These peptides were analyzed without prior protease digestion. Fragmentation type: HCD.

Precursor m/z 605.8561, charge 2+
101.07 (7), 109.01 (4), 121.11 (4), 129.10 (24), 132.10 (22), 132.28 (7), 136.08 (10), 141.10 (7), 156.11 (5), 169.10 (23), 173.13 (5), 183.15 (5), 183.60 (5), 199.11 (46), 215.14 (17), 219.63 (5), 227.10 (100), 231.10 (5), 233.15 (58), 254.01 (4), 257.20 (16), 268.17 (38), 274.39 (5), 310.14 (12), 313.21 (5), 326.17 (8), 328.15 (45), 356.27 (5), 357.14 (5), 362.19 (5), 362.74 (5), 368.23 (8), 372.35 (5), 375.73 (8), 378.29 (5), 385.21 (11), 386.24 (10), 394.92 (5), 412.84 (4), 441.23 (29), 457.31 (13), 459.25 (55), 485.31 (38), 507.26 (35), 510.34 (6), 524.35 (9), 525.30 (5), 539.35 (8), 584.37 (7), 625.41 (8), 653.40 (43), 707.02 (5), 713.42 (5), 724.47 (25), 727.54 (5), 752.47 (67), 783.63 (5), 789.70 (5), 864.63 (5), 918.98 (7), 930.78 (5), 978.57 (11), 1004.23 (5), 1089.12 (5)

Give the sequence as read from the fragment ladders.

The precursor's neutral mass is 1209.698 Da, given m/z 605.8561 and charge 2+.

In the y series, reading runs from the C-terminus and begins at water plus a proton (19.018):
y1 132.10: +113.08 = L/I
y2 233.15: +101.05 = T
y3 362.19: +129.04 = E
y4 459.25: +97.06 = P
Last y ion to MH+: 751.45 = residues not identified by this step

b ions, from the N-terminus, starting at a proton (1.007):
b2 257.20: +256.19 = a mass that would fit K + K
b3 386.24: +129.04 = E
b4 485.31: +99.07 = V
b6 653.40: +168.09 = a gap that may be A + P (this step gives no order)
b7 752.47: +99.07 = V

That gives <gap 256.19>EV<gap 168.09>VPETL; these steps do not settle the rest. L stands for leucine or isoleucine, which have the same mass.

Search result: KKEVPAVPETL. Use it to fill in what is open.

KK weighs 256.190, for the gap of 256.19.
PA weighs 168.090, for the gap of 168.09.
Whole peptide: calculated 1209.697 Da, measured 1209.698.

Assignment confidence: 0.99
Assigned peaks: 132.10 y1, 233.15 y2, 362.19 y3, 459.25 y4, 257.20 b2, 386.24 b3, 485.31 b4, 653.40 b6, 752.47 b7, 215.14 y2-H2O, 441.23 y4-H2O, 368.23 b3-H2O, 457.31 a4, 625.41 a6, 724.47 a7, 268.17 internal VPA, 310.14 internal PET-H2O, 326.17 internal EVP, 328.15 internal PET